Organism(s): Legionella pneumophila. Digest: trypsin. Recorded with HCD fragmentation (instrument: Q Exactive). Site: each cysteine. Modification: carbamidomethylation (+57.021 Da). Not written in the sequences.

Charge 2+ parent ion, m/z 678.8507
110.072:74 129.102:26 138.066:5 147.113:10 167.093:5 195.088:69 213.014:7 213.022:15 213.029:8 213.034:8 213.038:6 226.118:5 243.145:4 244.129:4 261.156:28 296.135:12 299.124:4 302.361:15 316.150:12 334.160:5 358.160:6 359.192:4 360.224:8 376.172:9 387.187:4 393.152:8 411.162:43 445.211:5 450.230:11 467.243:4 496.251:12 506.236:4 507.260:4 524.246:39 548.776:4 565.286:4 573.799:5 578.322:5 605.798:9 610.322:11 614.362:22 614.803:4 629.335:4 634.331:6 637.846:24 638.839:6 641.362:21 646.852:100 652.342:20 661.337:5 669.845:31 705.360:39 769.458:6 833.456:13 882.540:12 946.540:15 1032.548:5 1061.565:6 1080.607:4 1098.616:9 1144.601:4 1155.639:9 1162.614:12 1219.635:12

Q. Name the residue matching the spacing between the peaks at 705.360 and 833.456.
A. The spacing comes out at 128.096. That corresponds to lysine (K), residue mass 128.095.

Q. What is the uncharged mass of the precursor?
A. 1355.687 Da = 2 × (m/z − 1.00728).

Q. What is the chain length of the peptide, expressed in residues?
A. It contains 12 residues.

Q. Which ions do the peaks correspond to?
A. 147.11 (y1), 261.16 (y2), 360.22 (y3), 507.26 (y4), 705.36 (y6), 833.46 (y7), 946.54 (y8), 1061.57 (y9), 1162.61 (y10), 1219.64 (y11), 610.32 (y11^2), 195.09 (b2), 296.14 (b3), 411.16 (b4), 524.25 (b5), 652.34 (b6), 548.78 (b10^2), 605.80 (b11^2), 129.10 (y1-18), 243.15 (y2-18), 244.13 (y2-17), 641.36 (y6-64), 769.46 (y7-64), 882.54 (y8-64), 1098.62 (y10-64), 1144.60 (y10-18), 1155.64 (y11-64), 578.32 (y11-64^2), 393.15 (b4-18), 506.24 (b5-18), 634.33 (b6-18), 1032.55 (b10-64), 167.09 (a2), 496.25 (a5), 646.85 (prec-64^2), 669.85 (prec-18^2), 387.19 (internal-GTDI), 445.21 (internal-PTM[+15.9949]V), 110.07 (imm H)

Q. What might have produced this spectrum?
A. HGTDIKPTM[+15.9949]VNK (99%)

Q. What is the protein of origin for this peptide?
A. Cytochrome c oxidase subunit 2 (coxB, A0A2S6EUF6), residues 383 to 394.

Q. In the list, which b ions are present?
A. b2, b3, b4, b5, b6, b10 and b11.

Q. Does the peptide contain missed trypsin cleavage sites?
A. No.